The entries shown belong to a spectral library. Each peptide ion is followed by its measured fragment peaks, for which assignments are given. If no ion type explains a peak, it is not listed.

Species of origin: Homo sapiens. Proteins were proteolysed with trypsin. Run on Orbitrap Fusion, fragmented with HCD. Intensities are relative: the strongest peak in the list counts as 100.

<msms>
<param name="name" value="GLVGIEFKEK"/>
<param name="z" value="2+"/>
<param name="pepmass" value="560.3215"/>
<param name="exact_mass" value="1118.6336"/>
<mass_to_charge>120.080 129.101 130.086 143.117 147.112 157.097 171.112 258.144 276.157 300.155 327.202 397.227 404.249 425.738 475.271 551.319 680.362 793.443 850.467 949.534</mass_to_charge>
<ab>7.3 37.8 9.5 78.3 20.6 5.2 48.9 12.8 7.5 15.4 15.8 8.6 9.3 14.8 56.2 19.2 37.7 11.5 100.0 27.2</ab>
<ion>"immonium F" "y1-H2O" "y1-NH3" "a2" "y1" "int. VG" "b2" "y2-H2O" "y2" "int. GIE" "b4" "y6(2+)" "y3" "y7(2+)" "y8(2+)" "y4" "y5" "y6" "y7" "y8"</ion>
</msms>
Confidence in the match: 99%

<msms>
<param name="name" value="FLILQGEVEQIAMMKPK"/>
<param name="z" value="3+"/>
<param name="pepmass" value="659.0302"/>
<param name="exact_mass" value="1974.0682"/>
<mass_to_charge>120.080 129.102 130.086 147.112 226.156 233.165 244.166 261.160 315.132 372.260 374.243 503.302 634.338 643.824 680.854 705.381 735.872 736.370 744.879 801.426 818.467 857.964 914.502 1075.549 1174.649 1360.698</mass_to_charge>
<ab>69.7 34.2 12.6 24.2 9.7 100.0 38.6 77.4 8.3 12.5 19.3 12.1 12.1 10.6 27.2 36.5 22.5 28.5 19.2 44.2 8.2 33.9 8.8 12.0 10.6 22.6</ab>
<ion>"immonium F" "y1-H2O" "y1-NH3" "y1" "y2-H2O" "a2" "y2" "b2" "int. QGE" "y3" "b3" "y4" "y5" "y11-NH3(2+)" "y12(2+)" "y6" "y13-H2O(2+)" "y13-NH3(2+)" "y13(2+)" "y14(2+)" "y7" "y15(2+)" "y16(2+)" "y9" "y10" "y12"</ion>
</msms>
Confidence in the match: 99%